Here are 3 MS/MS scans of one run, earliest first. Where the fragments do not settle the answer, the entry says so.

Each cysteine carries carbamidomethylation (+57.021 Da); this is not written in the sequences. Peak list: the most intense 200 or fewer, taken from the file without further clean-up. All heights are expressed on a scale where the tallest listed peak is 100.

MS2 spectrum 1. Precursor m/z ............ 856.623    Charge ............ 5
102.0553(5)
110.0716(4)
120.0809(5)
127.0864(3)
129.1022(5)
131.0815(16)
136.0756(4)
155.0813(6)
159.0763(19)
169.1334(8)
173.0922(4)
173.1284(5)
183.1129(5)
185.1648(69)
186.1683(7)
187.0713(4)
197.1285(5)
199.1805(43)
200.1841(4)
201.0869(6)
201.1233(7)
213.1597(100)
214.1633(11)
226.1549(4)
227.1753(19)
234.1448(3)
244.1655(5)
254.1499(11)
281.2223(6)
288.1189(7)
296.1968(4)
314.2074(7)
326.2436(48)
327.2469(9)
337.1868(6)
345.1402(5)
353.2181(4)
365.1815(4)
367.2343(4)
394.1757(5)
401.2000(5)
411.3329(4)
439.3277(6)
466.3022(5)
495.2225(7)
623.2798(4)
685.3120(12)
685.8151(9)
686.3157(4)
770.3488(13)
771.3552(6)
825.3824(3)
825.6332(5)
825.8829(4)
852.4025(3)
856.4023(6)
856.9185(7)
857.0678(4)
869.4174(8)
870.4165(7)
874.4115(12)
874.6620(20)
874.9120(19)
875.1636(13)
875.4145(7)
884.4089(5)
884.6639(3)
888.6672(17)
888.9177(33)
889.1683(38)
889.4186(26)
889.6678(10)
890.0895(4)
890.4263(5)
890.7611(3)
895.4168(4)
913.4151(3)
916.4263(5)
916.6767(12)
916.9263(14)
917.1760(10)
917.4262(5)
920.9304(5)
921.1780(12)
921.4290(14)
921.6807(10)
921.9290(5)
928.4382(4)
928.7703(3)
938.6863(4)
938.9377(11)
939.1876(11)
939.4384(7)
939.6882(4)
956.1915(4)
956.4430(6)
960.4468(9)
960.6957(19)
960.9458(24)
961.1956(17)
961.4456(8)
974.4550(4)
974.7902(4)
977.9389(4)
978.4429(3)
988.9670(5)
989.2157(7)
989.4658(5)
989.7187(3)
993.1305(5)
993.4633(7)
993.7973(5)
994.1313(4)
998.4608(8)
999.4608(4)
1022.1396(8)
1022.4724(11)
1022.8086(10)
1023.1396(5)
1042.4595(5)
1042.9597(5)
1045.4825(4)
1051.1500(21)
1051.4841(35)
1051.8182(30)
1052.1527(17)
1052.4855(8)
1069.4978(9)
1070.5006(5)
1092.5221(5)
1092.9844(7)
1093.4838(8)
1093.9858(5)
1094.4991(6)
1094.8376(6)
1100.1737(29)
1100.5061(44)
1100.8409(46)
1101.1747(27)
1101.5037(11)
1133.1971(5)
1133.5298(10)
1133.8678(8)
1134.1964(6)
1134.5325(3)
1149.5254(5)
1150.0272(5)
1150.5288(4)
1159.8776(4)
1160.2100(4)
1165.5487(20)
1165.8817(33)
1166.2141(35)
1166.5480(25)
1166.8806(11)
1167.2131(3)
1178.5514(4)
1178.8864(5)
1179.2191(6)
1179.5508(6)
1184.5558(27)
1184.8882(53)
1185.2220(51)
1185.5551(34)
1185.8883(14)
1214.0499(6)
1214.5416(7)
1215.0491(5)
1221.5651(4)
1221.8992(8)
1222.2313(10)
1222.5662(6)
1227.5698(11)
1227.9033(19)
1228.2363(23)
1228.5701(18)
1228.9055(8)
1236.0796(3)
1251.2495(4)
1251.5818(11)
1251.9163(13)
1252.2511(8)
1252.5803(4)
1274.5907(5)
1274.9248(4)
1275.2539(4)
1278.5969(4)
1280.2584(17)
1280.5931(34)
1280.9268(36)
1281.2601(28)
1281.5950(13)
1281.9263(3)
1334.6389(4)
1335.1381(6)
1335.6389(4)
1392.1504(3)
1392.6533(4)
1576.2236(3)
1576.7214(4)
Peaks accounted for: 234.1448 is y2 +SK, 394.1757 is y3 +C, 495.2225 is y4 +T, 623.2798 is y5 +Q, 770.3488 is y6 +F, 869.4174 is y7 +V, 998.4608 is y8 +E, 1069.4978 is y9 +A, 685.3120 is y11++ +YH, 913.4151 is y15++, 977.9389 is y16++ +E, 1042.4595 is y17++ +E, 1092.9844 is y18++ +T, 1149.5254 is y19++ +L, 1214.0499 is y20++ +E, 852.4025 is y21+++ +K, 1334.6389 is y22++ +L, 890.0895 is y22+++, 1392.1504 is y23++ +D, 928.4382 is y23+++, 993.1305 is y25+++ +GH, 1022.1396 is y26+++ +S, 1576.2236 is y27++ +S, 1051.1500 is y27+++, 1100.1737 is y28+++ +F, 1133.1971 is y29+++ +V, 1165.5487 is y30+++ +P, 1184.5558 is y31+++ +G, 1227.5698 is y32+++ +E, 1251.2495 is y33+++ +A, 1280.2584 is y34+++ +S, 213.1597 is b2 +VI, 326.2436 is b3 +I, 439.3277 is b4 +I, 129.1022 is y1-H2O, 185.1648 is a2, 411.3329 is a4, 127.0864 is GP-CO internal, 131.0815 is SA-CO internal, 155.0813 is GP internal, 159.0763 is SA internal, 169.1334 is PV-CO internal, 173.0922 is AE-CO internal, 173.1284 is IS-CO internal, 183.1129 is IS-H2O internal, 187.0713 is EG internal, 197.1285 is PV internal, 199.1805 is II-CO internal, 201.0869 is AE internal, 201.1233 is IS internal, 227.1753 is II internal, 254.1499 is GPV internal, 288.1189 is SAE internal, 296.1968 is IIS-H2O internal, 314.2074 is IIS internal, 345.1402 is SAEG internal, 401.2000 is ISAE internal, 102.0553 is imm(E), 110.0716 is imm(H), 120.0809 is imm(F), 136.0756 is imm(Y), 186.1683 is a2 isotope, 200.1841 is II-CO internal isotope, 214.1633 is b2 isotope, 327.2469 is b3 isotope, 685.8151 is y11++ isotope, 686.3157 is y11++ 2nd isotope, 771.3552 is y6 isotope, 870.4165 is y7 isotope, 890.4263 is y22+++ isotope, 890.7611 is y22+++ 2nd isotope, 928.7703 is y23+++ isotope, 978.4429 is y16++ isotope, 993.4633 is y25+++ isotope, 993.7973 is y25+++ 2nd isotope, 994.1313 is y25+++ 3rd isotope, 999.4608 is y8 isotope, 1022.4724 is y26+++ isotope, 1022.8086 is y26+++ 2nd isotope, 1023.1396 is y26+++ 3rd isotope, 1042.9597 is y17++ isotope, 1051.4841 is y27+++ isotope, 1051.8182 is y27+++ 2nd isotope, 1052.1527 is y27+++ 3rd isotope, 1070.5006 is y9 isotope, 1093.4838 is y18++ isotope, 1093.9858 is y18++ 2nd isotope, 1100.5061 is y28+++ isotope, 1100.8409 is y28+++ 2nd isotope, 1101.1747 is y28+++ 3rd isotope, 1133.5298 is y29+++ isotope, 1133.8678 is y29+++ 2nd isotope, 1134.1964 is y29+++ 3rd isotope, 1150.0272 is y19++ isotope, 1150.5288 is y19++ 2nd isotope, 1165.8817 is y30+++ isotope, 1166.2141 is y30+++ 2nd isotope, 1166.5480 is y30+++ 3rd isotope, 1184.8882 is y31+++ isotope, 1185.2220 is y31+++ 2nd isotope, 1185.5551 is y31+++ 3rd isotope, 1214.5416 is y20++ isotope, 1215.0491 is y20++ 2nd isotope, 1227.9033 is y32+++ isotope, 1228.2363 is y32+++ 2nd isotope, 1228.5701 is y32+++ 3rd isotope, 1251.5818 is y33+++ isotope, 1251.9163 is y33+++ 2nd isotope, 1252.2511 is y33+++ 3rd isotope, 1280.5931 is y34+++ isotope, 1280.9268 is y34+++ 2nd isotope, 1281.2601 is y34+++ 3rd isotope, 1335.1381 is y22++ isotope, 1335.6389 is y22++ 2nd isotope, 1392.6533 is y23++ isotope, 1576.7214 is y27++ isotope
Putative IDs:
1) VIIISAEGPVFSSGHDLKELTEEQGRDYHAEVFQTCSK as its M+2 isotope (prob. 99%)

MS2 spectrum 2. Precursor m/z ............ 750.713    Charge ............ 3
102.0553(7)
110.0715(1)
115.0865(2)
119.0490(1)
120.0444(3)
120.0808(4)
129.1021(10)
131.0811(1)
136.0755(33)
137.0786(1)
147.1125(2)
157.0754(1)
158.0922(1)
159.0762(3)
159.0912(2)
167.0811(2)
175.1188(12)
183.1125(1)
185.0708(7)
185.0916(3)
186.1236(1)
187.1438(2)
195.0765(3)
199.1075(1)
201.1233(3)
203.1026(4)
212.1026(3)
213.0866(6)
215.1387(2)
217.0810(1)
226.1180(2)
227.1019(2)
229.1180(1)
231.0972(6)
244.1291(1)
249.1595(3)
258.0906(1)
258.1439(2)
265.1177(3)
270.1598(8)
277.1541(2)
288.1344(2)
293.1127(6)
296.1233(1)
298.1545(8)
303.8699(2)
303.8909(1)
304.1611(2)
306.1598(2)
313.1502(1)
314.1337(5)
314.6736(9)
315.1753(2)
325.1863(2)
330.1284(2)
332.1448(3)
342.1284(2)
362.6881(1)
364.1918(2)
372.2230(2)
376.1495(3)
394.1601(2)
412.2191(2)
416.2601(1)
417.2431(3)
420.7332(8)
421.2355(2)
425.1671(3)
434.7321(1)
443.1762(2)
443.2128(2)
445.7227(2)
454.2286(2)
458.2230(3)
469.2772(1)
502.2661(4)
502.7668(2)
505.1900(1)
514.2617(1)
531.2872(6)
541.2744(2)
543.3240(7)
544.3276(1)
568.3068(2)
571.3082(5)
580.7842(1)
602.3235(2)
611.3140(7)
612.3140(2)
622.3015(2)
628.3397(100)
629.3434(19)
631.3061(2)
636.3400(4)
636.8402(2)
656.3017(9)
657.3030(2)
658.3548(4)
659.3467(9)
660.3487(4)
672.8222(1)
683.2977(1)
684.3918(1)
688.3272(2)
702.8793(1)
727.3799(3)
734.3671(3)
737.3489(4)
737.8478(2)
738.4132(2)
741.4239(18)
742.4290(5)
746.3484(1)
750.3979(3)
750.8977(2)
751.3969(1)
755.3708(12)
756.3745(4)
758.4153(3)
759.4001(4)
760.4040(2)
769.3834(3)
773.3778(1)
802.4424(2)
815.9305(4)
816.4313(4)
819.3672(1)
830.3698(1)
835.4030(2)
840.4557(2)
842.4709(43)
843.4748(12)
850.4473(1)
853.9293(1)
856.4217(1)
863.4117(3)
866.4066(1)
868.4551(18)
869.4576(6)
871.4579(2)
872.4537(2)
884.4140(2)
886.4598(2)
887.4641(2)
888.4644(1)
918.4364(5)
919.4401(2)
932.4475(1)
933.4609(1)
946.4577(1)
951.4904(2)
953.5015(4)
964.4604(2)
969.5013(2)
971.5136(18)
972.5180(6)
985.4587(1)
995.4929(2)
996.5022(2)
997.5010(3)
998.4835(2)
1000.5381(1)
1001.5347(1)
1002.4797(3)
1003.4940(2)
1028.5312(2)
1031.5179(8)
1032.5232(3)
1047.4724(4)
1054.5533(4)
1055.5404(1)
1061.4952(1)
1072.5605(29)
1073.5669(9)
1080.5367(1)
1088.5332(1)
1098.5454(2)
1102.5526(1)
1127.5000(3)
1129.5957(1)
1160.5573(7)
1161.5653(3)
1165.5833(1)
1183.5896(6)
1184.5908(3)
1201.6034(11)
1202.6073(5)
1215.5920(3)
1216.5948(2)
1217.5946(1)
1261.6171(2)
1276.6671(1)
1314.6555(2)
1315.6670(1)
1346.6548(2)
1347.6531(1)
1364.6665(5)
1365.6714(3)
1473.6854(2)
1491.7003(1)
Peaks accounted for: 175.1188 is y1 +R, 304.1611 is y2 +E, 417.2431 is y3 +L, 531.2872 is y4 +N, 628.3397 is y5 +P, 314.6736 is y5++, 741.4239 is y6 +L, 842.4709 is y7 +T, 971.5136 is y8 +E, 1072.5605 is y9 +T, 1201.6034 is y10 +E, 1364.6665 is y11 +Y, 773.3778 is b6, 886.4598 is b7 +L, 158.0922 is y1-NH3, 514.2617 is y4-NH3, 611.3140 is y5-NH3, 306.1598 is y5-NH3++, 953.5015 is y8-H2O, 1054.5533 is y9-H2O, 1055.5404 is y9-NH3, 1183.5896 is y10-H2O, 1346.6548 is y11-H2O, 298.1545 is b2-H2O, 541.2744 is b4-H2O, 656.3017 is b5-H2O, 868.4551 is b7-H2O, 434.7321 is b7-H2O++, 1031.5179 is b8-H2O, 1160.5573 is b9-H2O, 580.7842 is b9-H2O++, 1261.6171 is b10-H2O, 631.3061 is b10-H2O++, 1491.7003 is b12-H2O, 746.3484 is b12-H2O++, 416.2601 is a3, 187.1438 is TL-CO internal, 203.1026 is ET-CO internal, 212.1026 is PN internal, 213.0866 is ET-H2O internal, 215.1387 is TL internal, 231.0972 is ET internal, 244.1291 is KD internal, 249.1595 is LY-CO internal, 265.1177 is YE-CO internal, 277.1541 is LY internal, 293.1127 is YE internal, 314.1337 is TET-H2O internal, 325.1863 is LPN internal, 330.1284 is DDV internal, 332.1448 is TET internal, 376.1495 is YET-H2O internal, 394.1601 is YET internal, 443.2128 is DDVL internal, 454.2286 is PNLE internal, 458.2230 is KDDV internal, 102.0553 is imm(E), 136.0755 is imm(Y), 159.0912 is imm(W), 137.0786 is imm(Y) isotope, 315.1753 is y5++ isotope, 612.3140 is y5-NH3 isotope, 629.3434 is y5 isotope, 657.3030 is b5-H2O isotope, 742.4290 is y6 isotope, 843.4748 is y7 isotope, 869.4576 is b7-H2O isotope, 972.5180 is y8 isotope, 1032.5232 is b8-H2O isotope, 1073.5669 is y9 isotope, 1161.5653 is b9-H2O isotope, 1184.5908 is y10-H2O isotope, 1202.6073 is y10 isotope, 1347.6531 is y11-H2O isotope, 1365.6714 is y11 isotope
Putative IDs:
1) W(ox)LKDDVLYETETLPNLER (prob. 55%)
2) something else (prob. 45%)

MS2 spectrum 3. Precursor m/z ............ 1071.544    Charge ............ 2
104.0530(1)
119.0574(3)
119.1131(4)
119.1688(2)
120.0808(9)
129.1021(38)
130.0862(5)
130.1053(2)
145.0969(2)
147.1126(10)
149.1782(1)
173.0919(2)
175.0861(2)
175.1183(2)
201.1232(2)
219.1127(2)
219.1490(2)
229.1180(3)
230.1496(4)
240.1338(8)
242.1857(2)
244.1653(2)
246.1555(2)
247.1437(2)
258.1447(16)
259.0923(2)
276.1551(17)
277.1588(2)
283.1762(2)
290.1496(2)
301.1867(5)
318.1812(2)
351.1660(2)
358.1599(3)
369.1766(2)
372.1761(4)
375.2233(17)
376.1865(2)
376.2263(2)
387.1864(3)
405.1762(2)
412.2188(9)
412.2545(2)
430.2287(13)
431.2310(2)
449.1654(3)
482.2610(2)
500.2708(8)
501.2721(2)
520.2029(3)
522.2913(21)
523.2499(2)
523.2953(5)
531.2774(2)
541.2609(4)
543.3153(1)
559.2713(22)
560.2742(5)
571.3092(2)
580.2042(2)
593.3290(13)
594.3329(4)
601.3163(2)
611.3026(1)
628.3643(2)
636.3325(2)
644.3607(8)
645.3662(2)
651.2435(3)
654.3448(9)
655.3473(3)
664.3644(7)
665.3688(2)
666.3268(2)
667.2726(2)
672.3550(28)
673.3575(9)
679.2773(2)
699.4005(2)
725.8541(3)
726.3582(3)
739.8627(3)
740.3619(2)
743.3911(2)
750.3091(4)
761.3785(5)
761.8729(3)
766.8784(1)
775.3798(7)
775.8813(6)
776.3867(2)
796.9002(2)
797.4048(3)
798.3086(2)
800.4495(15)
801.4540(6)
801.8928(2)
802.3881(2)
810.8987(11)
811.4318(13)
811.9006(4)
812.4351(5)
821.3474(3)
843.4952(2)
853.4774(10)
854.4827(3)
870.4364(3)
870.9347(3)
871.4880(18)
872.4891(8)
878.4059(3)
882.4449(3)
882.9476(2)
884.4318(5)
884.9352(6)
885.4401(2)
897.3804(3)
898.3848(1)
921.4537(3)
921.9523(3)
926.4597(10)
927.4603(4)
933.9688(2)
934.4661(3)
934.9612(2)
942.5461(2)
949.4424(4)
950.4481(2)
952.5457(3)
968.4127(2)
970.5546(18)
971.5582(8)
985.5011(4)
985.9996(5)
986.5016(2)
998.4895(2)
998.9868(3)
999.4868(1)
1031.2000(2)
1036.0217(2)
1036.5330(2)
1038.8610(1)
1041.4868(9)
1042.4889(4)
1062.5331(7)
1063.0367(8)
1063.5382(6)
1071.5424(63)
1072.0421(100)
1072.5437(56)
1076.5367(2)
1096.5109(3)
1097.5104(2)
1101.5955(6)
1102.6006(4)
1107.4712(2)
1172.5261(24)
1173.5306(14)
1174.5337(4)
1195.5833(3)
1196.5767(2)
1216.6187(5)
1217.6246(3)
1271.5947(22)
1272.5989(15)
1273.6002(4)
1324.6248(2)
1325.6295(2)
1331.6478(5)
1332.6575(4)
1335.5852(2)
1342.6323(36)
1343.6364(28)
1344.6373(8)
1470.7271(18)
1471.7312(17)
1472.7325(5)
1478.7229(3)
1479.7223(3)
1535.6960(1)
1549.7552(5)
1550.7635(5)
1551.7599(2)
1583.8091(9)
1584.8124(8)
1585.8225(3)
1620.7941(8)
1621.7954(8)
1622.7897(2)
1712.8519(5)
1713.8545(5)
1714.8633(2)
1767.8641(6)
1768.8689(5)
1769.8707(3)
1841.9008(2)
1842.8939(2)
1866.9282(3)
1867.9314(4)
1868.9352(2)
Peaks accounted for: 147.1126 is y1 +K, 276.1551 is y2 +E, 375.2233 is y3 +V, 522.2913 is y4 +F, 593.3290 is y5 +A, 664.3644 is y6 +A, 811.4318 is y7 +F, 926.4597 is y8 +D, 1041.4868 is y9 +D, 1172.5261 is y10 +M, 1271.5947 is y11 +V, 1342.6323 is y12 +A, 1470.7271 is y13 +K, 1583.8091 is y14 +L, 1712.8519 is y15 +Q(deam), 1841.9008 is y16 +E, 921.4537 is y16++, 985.5011 is y17++ +K, 1036.0217 is y18++ +T, 173.0919 is b2 +AT, 301.1867 is b3 +K, 430.2287 is b4 +E, 559.2713 is b5 +Q(deam), 672.3550 is b6 +L, 800.4495 is b7 +K, 871.4880 is b8 +A, 970.5546 is b9 +V, 1101.5955 is b10 +M, 1216.6187 is b11 +D, 1331.6478 is b12 +D, 666.3268 is b12++, 1478.7229 is b13 +F, 739.8627 is b13++, 1549.7552 is b14 +A, 775.3798 is b14++, 1620.7941 is b15 +A, 810.8987 is b15++, 1767.8641 is b16 +F, 884.4318 is b16++, 1866.9282 is b17 +V, 933.9688 is b17++, 998.4895 is b18++ +E, 129.1021 is y1-H2O, 130.0862 is y1-NH3, 258.1447 is y2-H2O, 1324.6248 is y12-H2O, 283.1762 is b3-H2O, 412.2188 is b4-H2O, 541.2609 is b5-H2O, 654.3448 is b6-H2O, 853.4774 is b8-H2O, 952.5457 is b9-H2O, 801.8928 is b15-H2O++, 802.3881 is b15-NH3++, 145.0969 is a2, 531.2774 is a5, 644.3607 is a6, 843.4952 is a8, 1062.5331 is precursor-H2O++, 1071.5424 is precursor++, 201.1232 is VE-CO internal, 219.1127 is FA internal, 219.1490 is FV-CO internal, 229.1180 is VE internal, 230.1496 is TK internal, 242.1857 is LK internal, 247.1437 is FV internal, 259.0923 is EQ(deam) internal, 290.1496 is FAA internal, 318.1812 is AFV internal, 369.1766 is KEQ(deam)-H2O internal, 372.1761 is EQ(deam)L internal, 376.1865 is FVE internal, 387.1864 is KEQ(deam) internal, 405.1762 is DFAA internal, 449.1654 is DDFA internal, 500.2708 is KEQ(deam)L internal, 104.0530 is imm(M), 120.0808 is imm(F), 130.1053 is y1-H2O isotope, 277.1588 is y2 isotope, 376.2263 is y3 isotope, 431.2310 is b4 isotope, 501.2721 is KEQ(deam)L internal isotope, 523.2953 is y4 isotope, 560.2742 is b5 isotope, 594.3329 is y5 isotope, 645.3662 is a6 isotope, 655.3473 is b6-H2O isotope, 665.3688 is y6 isotope, 673.3575 is b6 isotope, 740.3619 is b13++ isotope, 775.8813 is b14++ isotope, 776.3867 is b14++ 2nd isotope, 801.4540 is b7 isotope, 812.4351 is y7 isotope, 854.4827 is b8-H2O isotope, 872.4891 is b8 isotope, 884.9352 is b16++ isotope, 885.4401 is b16++ 2nd isotope, 921.9523 is y16++ isotope, 927.4603 is y8 isotope, 934.4661 is b17++ isotope, 934.9612 is b17++ 2nd isotope, 971.5582 is b9 isotope, 985.9996 is y17++ isotope, 986.5016 is y17++ 2nd isotope, 998.9868 is b18++ isotope, 999.4868 is b18++ 2nd isotope, 1042.4889 is y9 isotope, 1063.0367 is precursor-H2O++ isotope, 1063.5382 is precursor-H2O++ 2nd isotope, 1072.0421 is precursor++ isotope, 1072.5437 is precursor++ 2nd isotope, 1102.6006 is b10 isotope, 1173.5306 is y10 isotope, 1174.5337 is y10 2nd isotope, 1217.6246 is b11 isotope, 1272.5989 is y11 isotope, 1273.6002 is y11 2nd isotope, 1325.6295 is y12-H2O isotope, 1332.6575 is b12 isotope, 1343.6364 is y12 isotope, 1344.6373 is y12 2nd isotope, 1471.7312 is y13 isotope, 1472.7325 is y13 2nd isotope, 1479.7223 is b13 isotope, 1550.7635 is b14 isotope, 1551.7599 is b14 2nd isotope, 1584.8124 is y14 isotope, 1585.8225 is y14 2nd isotope, 1621.7954 is b15 isotope, 1622.7897 is b15 2nd isotope, 1713.8545 is y15 isotope, 1714.8633 is y15 2nd isotope, 1768.8689 is b16 isotope, 1769.8707 is b16 2nd isotope, 1842.8939 is y16 isotope, 1867.9314 is b17 isotope, 1868.9352 is b17 2nd isotope
Putative IDs:
1) ATKEQ(deam)LKAVMDDFAAFVEK (prob. 99%)

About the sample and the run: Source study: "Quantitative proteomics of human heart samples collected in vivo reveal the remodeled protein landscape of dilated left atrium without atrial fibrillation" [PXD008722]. The sample was obtained from Homo sapiens. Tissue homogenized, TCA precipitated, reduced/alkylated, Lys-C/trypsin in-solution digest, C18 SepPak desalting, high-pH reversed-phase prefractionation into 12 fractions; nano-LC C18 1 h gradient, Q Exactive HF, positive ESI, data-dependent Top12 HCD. Sample conditions: material: right atrium biopsy; clinical group: mitral valve regurgitation; fraction: 1. Proteins were subjected to digestion with trypsin. Peptide fragmentation: HCD.